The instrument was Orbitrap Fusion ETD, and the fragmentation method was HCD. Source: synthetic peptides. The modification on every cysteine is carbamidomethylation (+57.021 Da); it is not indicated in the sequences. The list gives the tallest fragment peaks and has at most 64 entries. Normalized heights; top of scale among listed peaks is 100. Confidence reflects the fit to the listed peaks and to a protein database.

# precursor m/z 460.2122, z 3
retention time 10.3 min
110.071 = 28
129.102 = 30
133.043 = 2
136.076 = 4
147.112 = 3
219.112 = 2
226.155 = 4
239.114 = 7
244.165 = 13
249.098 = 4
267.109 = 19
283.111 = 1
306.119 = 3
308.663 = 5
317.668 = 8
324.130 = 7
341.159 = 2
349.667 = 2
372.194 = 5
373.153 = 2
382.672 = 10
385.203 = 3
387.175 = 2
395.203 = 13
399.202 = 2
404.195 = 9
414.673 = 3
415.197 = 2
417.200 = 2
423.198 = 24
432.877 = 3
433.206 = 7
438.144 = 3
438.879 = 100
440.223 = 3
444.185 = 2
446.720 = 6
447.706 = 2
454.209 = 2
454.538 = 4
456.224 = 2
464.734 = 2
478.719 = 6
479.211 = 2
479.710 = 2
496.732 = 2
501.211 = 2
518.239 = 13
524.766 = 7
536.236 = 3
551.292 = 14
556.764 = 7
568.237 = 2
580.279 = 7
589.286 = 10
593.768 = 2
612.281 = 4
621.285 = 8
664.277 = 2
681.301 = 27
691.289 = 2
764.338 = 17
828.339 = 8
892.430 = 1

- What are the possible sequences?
  HEGVKM(ox)YNCPK
Certainty: 99%

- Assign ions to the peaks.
  110.071 (imm(H)); 129.102 (y1-H2O); 133.043 (imm(C(cam))); 136.076 (imm(Y)); 147.112 (y1); 226.155 (y2-H2O); 239.114 (a2); 244.165 (y2); 249.098 (b2-H2O); 267.109 (b2); 306.119 (b3-H2O); 324.130 (b3); 349.667 (b6 2+); 382.672 (y6-CH4SO 2+); 395.203 (a4); 404.195 (y3); 414.673 (y6 2+); 423.198 (b4); 438.144 (int. YNC); 438.879 (p-CH4SO 3+); 446.720 (y7-CH4SO 2+); 454.209 (p-H2O 3+); 454.538 (p-NH3 3+); 478.719 (y7 2+); 479.211 (b8-H2O 2+); 479.710 (b8-NH3 2+); 501.211 (y4-NH3); 518.239 (y4); 524.766 (y9-CH4SO 2+); 551.292 (b5); 556.764 (y9 2+); 568.237 (b9 2+); 589.286 (y10-CH4SO 2+); 612.281 (y10-H2O 2+); 621.285 (y10 2+); 664.277 (y5-NH3); 681.301 (y5); 764.338 (y6-CH4SO); 828.339 (y6); 892.430 (y7-CH4SO)

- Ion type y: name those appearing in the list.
  y1, y2, y3, y4, y5, y6, y7, y9 and y10.

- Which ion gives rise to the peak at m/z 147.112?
  The peak at m/z 147.112 is y1: the last residue (K), charge 1+.